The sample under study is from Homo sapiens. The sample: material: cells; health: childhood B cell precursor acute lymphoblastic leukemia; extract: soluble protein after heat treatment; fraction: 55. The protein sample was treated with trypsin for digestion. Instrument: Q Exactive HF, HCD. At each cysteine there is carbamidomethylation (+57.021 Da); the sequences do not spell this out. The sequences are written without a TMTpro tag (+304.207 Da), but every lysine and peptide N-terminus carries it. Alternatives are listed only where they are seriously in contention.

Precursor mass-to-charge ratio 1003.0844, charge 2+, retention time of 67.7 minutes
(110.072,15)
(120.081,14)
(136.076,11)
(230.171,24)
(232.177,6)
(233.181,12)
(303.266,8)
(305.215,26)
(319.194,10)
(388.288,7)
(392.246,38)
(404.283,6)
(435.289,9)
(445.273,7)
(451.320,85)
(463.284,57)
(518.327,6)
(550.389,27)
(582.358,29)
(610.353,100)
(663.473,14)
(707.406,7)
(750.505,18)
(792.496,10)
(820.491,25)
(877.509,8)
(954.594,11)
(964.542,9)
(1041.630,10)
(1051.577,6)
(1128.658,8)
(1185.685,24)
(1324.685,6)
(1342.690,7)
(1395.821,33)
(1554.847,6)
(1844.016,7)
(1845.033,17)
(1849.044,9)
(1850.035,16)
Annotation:
| m/z | ion |
|---|---|
| 120.081 | Imm-F |
| 305.215 | tag ion |
| 392.246 | b1 |
| 435.289 | a2 |
| 445.273 | b2-H2O |
| 451.320 | y1 |
| 463.284 | b2 |
| 550.389 | y2 |
| 582.358 | a3 |
| 610.353 | b3 |
| 663.473 | y3 |
| 707.406 | b4 |
| 750.505 | y4 |
| 792.496 | a5 |
| 820.491 | b5 |
| 877.509 | b6 |
| 954.594 | y6 |
| 964.542 | b7 |
| 1041.630 | y7 |
| 1051.577 | b8 |
| 1128.658 | y8 |
| 1185.685 | y9 |
| 1324.685 | b11-H2O |
| 1342.690 | b11 |
| 1395.821 | y11 |
| 1554.847 | b13 |
Proposed peptides: {"SAFPIGSSGFSLVK": "high"}
Molecular formula: C81[13C]14H151N17[15N]4O25; Theoretical neutral mass: 2004.1541 Da; Precursor error: +0.1 ppm; Intensity explained: 80%; From protein: Nuclear pore complex protein Nup153 (NUP153, P49790); Position in protein: 154-167; Species: Homo sapiens; Observed mass: 2004.154 Da